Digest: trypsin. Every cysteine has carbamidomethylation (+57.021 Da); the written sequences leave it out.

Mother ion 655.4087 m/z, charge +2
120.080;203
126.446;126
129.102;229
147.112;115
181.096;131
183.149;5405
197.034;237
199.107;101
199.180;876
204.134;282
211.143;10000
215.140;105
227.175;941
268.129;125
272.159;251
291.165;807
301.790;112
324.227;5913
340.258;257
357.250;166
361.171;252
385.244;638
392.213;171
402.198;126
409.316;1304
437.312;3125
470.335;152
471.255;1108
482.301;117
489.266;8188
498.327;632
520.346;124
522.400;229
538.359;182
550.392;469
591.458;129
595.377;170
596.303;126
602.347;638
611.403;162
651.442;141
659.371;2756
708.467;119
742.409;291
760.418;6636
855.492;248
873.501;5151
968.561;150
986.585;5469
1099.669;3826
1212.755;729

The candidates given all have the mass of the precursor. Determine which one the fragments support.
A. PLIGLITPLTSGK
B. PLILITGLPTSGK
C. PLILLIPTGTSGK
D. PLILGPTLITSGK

Option B. Matched b and y ions by option: 11 for A, 18 for B, 13 for C and 11 for D.

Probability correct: 99%
Peak identities: y1-H2O at 129.10; y1 at 147.11; internal PT-H2O at 181.10; a2 at 183.15; internal PT at 199.11; internal LI-CO at 199.18; y2 at 204.13; b2 at 211.14; internal IT at 215.14; internal LI at 227.18; internal ITG at 272.16; y3 at 291.17; b3 at 324.23; internal LIL at 340.26; internal LITG at 385.24; y4 at 392.21; a4 at 409.32; b4 at 437.31; y5-H2O at 471.26; y5 at 489.27; a5 at 522.40; b5 at 550.39; y6 at 602.35; b6 at 651.44; y7 at 659.37; b7 at 708.47; y8-H2O at 742.41; y8 at 760.42; y9-H2O at 855.49; y9 at 873.50; y10 at 986.59; y11 at 1099.67; y12 at 1212.76